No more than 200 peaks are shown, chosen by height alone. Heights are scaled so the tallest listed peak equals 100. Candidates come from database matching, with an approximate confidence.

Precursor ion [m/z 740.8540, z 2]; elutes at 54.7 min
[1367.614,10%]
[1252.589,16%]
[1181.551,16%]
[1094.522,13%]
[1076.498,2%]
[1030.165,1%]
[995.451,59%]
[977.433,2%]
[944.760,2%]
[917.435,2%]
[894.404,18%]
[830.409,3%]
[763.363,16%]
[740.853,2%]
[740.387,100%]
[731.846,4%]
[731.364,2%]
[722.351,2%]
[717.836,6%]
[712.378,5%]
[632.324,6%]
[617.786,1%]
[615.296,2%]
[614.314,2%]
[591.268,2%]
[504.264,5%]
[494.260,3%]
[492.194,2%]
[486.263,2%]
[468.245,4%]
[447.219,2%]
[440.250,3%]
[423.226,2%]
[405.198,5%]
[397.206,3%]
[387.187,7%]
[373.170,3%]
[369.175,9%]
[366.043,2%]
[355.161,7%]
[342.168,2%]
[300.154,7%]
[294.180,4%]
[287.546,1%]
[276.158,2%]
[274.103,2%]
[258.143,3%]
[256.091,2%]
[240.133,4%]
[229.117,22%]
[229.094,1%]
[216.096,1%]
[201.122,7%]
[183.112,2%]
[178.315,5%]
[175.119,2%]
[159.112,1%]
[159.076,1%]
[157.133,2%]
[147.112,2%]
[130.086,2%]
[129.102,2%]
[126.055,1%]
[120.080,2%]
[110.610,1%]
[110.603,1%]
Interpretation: IDASVTMMQVEEK (confidence 99%)
Calculated mass: 1479.6949 Da
Error: -1.0 ppm
Order not shown by the fragments: none
Annotated peaks: 129.102 y1-H2O; 130.086 y1-NH3; 147.112 y1; 159.076 internal AS; 201.122 a2; 229.117 b2; 256.091 internal DAS-H2O; 258.143 y2-H2O; 274.103 internal DAS; 276.158 y2; 300.154 b3; 369.175 b4-H2O; 373.170 internal DASV; 387.187 b4; 405.198 y3; 468.245 b5-H2O; 492.194 internal TMMQ; 504.264 y4; 614.314 y5-H2O; 615.296 y5-NH3; 617.786 y11-H2O 2+; 632.324 y5; 731.846 precursor-H2O 2+; 740.853 precursor 2+; 763.363 y6; 894.404 y7; 977.433 b9; 995.451 y8; 1076.498 b10; 1094.522 y9; 1181.551 y10; 1252.589 y11; 1367.614 y12

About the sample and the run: Species listed for the study: Yarrowia lipolytica and Rhodotorula toruloides. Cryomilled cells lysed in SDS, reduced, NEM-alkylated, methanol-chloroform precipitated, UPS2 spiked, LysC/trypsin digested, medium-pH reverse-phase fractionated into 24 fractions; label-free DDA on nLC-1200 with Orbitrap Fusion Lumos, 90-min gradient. Recorded for this sample: strain: IFO0880; material: cells; method: label-free data-dependent acquisition, Orbitrap Fusion Lumos. Protein cleavage by trypsin. Fragmentation was done with HCD.